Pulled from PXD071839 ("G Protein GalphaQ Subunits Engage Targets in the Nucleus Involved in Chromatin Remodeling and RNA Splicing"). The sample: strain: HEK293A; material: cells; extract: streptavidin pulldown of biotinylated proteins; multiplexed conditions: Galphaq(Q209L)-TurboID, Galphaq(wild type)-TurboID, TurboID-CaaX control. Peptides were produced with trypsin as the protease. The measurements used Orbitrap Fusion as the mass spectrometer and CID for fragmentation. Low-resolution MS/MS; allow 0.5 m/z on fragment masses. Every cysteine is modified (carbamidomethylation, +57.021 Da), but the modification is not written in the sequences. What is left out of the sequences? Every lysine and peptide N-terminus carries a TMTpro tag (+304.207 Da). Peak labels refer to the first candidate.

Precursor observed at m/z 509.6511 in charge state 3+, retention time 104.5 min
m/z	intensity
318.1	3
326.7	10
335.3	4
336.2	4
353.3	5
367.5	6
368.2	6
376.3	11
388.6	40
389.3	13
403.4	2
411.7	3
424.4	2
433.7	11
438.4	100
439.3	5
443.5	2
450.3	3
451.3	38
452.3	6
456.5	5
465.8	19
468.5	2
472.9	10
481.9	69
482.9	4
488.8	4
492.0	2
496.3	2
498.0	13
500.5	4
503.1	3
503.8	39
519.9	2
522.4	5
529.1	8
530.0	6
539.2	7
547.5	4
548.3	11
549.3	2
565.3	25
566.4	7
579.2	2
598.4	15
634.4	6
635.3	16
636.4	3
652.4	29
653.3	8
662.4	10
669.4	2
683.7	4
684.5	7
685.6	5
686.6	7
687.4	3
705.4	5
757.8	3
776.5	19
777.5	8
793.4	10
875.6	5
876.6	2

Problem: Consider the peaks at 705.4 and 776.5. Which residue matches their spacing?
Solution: That is a gap of 71.1, so it matches alanine (A) (residue mass 71.0).

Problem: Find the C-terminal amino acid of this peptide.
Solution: Lysine, symbol K.

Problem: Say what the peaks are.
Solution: 451.3 = y1 +K; 565.3 = y2 +N; 652.4 = y3 +S; 326.7 = y3²⁺; 376.3 = y4²⁺ +V; 705.4 = b4; 776.5 = b5 +A; 388.6 = b5²⁺; 875.6 = b6 +V; 438.4 = b6²⁺; 481.9 = b7²⁺ +S; 548.3 = y2-NH3; 635.3 = y3-NH3; 472.9 = b7-H2O²⁺; 503.8 = prec-H2O³⁺; 452.3 = y1 M+1; 549.3 = y2-NH3 M+1; 566.4 = y2 M+1; 636.4 = y3-NH3 M+1; 653.3 = y3 M+1; 777.5 = b5 M+1; 876.6 = b6 M+1

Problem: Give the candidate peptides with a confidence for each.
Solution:
1) SSLLAVSNK	almost certain, 99%

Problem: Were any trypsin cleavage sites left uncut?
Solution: There are none.

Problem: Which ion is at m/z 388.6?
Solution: For m/z 388.6, the assignment is b5²⁺: the first 5 residues (SSLLA), charge 2+.